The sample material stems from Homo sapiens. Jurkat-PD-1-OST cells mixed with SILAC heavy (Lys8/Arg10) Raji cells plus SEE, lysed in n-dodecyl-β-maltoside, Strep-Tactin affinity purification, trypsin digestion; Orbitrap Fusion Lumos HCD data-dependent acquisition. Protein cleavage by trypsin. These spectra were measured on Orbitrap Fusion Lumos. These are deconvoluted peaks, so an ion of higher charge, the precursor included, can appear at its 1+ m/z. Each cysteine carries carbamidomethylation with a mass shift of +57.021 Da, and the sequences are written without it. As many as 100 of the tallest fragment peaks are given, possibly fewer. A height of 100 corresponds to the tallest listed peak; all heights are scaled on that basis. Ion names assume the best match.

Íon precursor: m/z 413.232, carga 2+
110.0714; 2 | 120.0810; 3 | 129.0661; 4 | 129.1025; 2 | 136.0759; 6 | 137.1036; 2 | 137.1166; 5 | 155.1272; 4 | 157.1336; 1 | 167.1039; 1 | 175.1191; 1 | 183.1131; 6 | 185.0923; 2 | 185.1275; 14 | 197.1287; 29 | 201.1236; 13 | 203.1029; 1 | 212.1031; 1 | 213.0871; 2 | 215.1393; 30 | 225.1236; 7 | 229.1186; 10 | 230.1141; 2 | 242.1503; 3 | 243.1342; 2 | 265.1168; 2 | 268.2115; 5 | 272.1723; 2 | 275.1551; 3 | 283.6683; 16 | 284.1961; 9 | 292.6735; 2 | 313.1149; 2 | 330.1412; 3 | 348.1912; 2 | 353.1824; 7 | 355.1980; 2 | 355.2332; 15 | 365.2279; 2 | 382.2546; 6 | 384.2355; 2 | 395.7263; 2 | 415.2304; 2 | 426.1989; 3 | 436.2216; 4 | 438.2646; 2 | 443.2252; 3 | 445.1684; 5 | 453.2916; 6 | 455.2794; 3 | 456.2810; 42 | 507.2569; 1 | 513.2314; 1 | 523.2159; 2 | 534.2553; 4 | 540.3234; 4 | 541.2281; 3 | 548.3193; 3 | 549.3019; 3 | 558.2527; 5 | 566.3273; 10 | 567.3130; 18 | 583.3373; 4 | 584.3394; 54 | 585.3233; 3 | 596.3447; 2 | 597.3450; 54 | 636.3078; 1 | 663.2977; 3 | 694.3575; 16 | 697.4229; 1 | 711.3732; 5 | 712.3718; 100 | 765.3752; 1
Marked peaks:
y7	712.3718
y6	597.3450
y7-H2O	694.3575
a2	201.1236
b2	229.1186
y3	382.2546
y4	453.2916
b6	558.2527
y2	268.2115
y1-H2O	137.1166
y1	155.1272
y5	540.3234
b6-NH3	541.2281
b5-H2O	426.1989
int. GSAN	330.1412
y3-NH3	365.2279
Top hit: IDGSANLK(+8.01), probability 99%
Monoisotopic mass: 824.4483 Da
Share of listed intensity explained: 39%
Bonds covered: 7 of 7
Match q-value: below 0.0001
Protein match: Sodium/potassium-transporting ATPase subunit beta-3 (ATP1B3, P54709)
Protein positions: 252-259
Organism: Homo sapiens